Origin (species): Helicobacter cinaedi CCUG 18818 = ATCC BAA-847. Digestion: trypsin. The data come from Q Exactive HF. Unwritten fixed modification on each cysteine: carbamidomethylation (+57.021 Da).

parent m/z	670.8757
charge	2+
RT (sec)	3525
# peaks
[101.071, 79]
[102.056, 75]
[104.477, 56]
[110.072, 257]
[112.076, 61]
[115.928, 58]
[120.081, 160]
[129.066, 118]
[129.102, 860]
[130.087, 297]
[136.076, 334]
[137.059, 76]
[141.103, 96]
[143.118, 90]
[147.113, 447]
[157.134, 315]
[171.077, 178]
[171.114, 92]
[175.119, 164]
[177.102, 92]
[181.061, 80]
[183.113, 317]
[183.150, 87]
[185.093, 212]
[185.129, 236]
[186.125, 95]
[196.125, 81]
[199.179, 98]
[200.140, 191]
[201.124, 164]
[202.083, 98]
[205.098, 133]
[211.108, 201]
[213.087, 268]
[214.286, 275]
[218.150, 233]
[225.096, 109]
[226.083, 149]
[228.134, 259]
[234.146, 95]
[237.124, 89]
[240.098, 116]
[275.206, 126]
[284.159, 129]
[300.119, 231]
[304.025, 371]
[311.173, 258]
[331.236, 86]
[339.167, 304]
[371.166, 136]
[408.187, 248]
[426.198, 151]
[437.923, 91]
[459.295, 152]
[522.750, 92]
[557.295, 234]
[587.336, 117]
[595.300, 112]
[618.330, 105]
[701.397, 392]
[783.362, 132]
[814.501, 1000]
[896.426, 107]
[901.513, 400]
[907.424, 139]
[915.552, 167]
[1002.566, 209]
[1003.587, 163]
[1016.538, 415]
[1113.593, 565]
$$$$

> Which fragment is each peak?
101.07: Q immonium
102.06: E immonium
129.10: y1-H2O
130.09: y1-NH3
147.11: y1
226.08: b2
275.21: y2
311.17: a3
339.17: b3
408.19: b4-H2O
426.20: b4
587.34: y5-NH3
814.50: y7
915.55: y8

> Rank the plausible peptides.
[-17.0265]-QNLSTPLESLKK
Conf.: high
Probably mixed in: INPDSINQQIAK [z=2] - y2 218.15, b2 228.13, y3 331.24, y4 459.30, y6 701.40, y8 901.51, y9 1016.54, y10 1113.59